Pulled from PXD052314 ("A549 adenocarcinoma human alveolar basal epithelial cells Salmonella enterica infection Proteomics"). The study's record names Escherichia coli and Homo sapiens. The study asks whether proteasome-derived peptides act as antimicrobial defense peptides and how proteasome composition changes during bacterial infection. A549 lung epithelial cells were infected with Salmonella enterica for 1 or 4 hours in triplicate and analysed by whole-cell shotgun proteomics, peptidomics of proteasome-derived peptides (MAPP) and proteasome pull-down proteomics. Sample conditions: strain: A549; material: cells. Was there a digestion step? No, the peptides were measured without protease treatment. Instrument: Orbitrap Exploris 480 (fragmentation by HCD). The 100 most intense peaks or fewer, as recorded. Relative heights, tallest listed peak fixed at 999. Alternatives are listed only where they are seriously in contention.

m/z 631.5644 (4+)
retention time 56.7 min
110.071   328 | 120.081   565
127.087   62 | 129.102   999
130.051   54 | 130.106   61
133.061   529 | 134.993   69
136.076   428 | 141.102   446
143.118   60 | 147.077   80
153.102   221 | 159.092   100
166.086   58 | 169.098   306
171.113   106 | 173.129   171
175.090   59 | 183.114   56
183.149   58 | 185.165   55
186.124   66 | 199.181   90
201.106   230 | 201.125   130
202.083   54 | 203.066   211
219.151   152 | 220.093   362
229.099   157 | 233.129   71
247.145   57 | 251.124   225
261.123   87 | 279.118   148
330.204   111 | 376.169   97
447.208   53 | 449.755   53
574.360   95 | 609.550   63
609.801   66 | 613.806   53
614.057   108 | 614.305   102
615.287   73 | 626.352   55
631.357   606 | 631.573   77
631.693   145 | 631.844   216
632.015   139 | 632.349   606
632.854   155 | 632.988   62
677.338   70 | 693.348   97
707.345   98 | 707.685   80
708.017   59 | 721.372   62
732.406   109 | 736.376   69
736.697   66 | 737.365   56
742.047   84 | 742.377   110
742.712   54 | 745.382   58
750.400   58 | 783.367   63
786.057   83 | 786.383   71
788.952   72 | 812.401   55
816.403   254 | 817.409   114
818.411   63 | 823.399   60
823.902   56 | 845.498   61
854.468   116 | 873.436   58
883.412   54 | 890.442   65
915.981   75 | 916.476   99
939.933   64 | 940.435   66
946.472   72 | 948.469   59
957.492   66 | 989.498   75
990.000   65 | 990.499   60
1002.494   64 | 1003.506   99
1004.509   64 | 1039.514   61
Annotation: 110.071 Imm-H, 120.081 Imm-F, 133.061 y1, 136.076 Imm-Y, 141.102 a2, 169.098 b2, 202.083 y2-18, 203.066 y2-17, 220.093 y2, 376.169 internal-PMF, 447.208 b4, 574.360 y5, 613.806 y21(4+), 614.057 y21(4+) M+1, 614.305 y21(4+) M+2, 615.287 b11(2+), 631.573 p(4+), 693.348 b18(3+), 742.047 y19(3+), 742.377 y19(3+) M+1, 742.712 y19(3+) M+2, 915.981 y16(2+), 916.476 y16(2+) M+1, 957.492 y17-64(2+), 989.498 y17(2+), 990.000 y17(2+) M+1, 990.499 y17(2+) M+2, 1039.514 b18(2+)
Sequence: APMFVM(+15.99)GVNHEKYDNSLKIISN (0.85)
Chemical formula: C111H175N29O34S2
Calculated mass: 2522.2298 Da
Precursor mass error: -0.5 ppm
Cleavages seen: 11 of 21
Protein match: Glyceraldehyde-3-phosphate dehydrogenase (GAPDH, P04406)
Measured neutral mass: 2522.228 Da
Order not shown by the fragments: G7-E11, K12-L17